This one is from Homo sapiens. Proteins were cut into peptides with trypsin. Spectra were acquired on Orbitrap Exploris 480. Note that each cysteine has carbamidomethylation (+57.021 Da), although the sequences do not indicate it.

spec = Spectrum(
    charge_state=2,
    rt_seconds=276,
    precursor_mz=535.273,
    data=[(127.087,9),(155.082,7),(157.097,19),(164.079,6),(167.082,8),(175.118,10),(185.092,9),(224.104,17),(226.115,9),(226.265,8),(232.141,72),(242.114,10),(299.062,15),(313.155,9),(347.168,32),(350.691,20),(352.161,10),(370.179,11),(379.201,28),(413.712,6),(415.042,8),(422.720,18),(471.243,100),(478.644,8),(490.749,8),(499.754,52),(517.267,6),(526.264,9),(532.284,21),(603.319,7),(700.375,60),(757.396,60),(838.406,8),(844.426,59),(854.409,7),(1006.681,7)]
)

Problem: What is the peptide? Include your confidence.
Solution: AGPSGPAGKDGR - 0.99

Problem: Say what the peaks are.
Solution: 127.087 int. GP-CO | 155.082 int. GP | 157.097 int. PS-CO | 167.082 int. PS-H2O | 175.118 y1 | 185.092 int. PS | 224.104 int. GPS-H2O | 226.115 b3 | 232.141 y2 | 242.114 int. GPS | 313.155 b4 | 347.168 y3 | 350.691 y7^2 | 352.161 b5-H2O | 379.201 y8^2 | 413.712 y9-H2O^2 | 422.720 y9^2 | 471.243 y10^2 | 490.749 y11-H2O^2 | 499.754 y11^2 | 526.264 prec-H2O^2 | 532.284 y5 | 603.319 y6 | 700.375 y7 | 757.396 y8 | 838.406 b10 | 844.426 y9

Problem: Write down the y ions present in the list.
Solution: y1, y2, y3, y5, y6, y7, y8, y9, y10 and y11.

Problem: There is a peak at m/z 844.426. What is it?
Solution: The ion y9 gives the peak at m/z 844.426; it corresponds to the last 9 residues (SGPAGKDGR), charge 1+.